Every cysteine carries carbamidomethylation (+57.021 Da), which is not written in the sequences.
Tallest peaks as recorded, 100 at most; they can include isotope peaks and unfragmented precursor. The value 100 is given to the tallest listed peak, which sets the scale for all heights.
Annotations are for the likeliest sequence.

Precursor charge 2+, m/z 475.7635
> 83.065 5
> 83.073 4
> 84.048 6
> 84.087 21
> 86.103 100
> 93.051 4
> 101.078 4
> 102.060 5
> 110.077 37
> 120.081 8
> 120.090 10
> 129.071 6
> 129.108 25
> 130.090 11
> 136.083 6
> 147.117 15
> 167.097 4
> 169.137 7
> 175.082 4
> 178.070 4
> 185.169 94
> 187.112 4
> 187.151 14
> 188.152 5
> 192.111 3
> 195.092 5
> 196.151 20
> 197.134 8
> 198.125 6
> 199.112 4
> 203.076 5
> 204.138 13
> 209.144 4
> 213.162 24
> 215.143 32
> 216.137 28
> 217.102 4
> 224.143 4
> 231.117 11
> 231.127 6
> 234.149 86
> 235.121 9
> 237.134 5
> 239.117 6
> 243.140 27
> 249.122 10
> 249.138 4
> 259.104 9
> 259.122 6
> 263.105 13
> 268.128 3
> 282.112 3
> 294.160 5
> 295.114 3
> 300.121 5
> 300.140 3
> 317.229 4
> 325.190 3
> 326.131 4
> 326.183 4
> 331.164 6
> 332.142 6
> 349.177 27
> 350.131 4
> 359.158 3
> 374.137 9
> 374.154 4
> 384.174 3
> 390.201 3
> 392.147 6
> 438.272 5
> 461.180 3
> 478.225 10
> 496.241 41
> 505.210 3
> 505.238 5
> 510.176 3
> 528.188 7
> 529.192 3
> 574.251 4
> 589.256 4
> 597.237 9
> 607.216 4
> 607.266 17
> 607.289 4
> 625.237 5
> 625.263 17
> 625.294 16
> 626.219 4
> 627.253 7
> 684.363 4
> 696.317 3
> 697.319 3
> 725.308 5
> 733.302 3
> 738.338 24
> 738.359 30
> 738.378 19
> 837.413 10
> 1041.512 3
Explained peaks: 147.117 = y1 | 234.149 = y2 | 349.177 = y3 | 496.241 = y4 | 625.294 = y5 | 738.359 = y6 | 213.162 = b2 | 130.090 = y1-17 | 216.137 = y2-18 | 331.164 = y3-18 | 332.142 = y3-17 | 478.225 = y4-18 | 607.266 = y5-18 | 185.169 = a2 | 374.137 = EFD-18 internal | 392.147 = EFD internal | 505.238 = IEFD internal | 84.048 = imm E-18 | 120.081 = imm F
Matches: {"LVIEFDSK": "99%"}
Modifications: none | Chemical formula: C44H71N9O14 | Monoisotopic mass: 949.5120 Da | Precursor error: +0.4 ppm | Explained intensity: 39% | Backbone bonds with an ion: 6 of 7 | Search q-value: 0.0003 | Observed mass: 949.512 Da

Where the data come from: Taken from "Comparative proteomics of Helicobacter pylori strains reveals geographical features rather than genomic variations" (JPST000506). Recorded for this sample: organism: Helicobacter pylori. Cleavage enzyme: trypsin.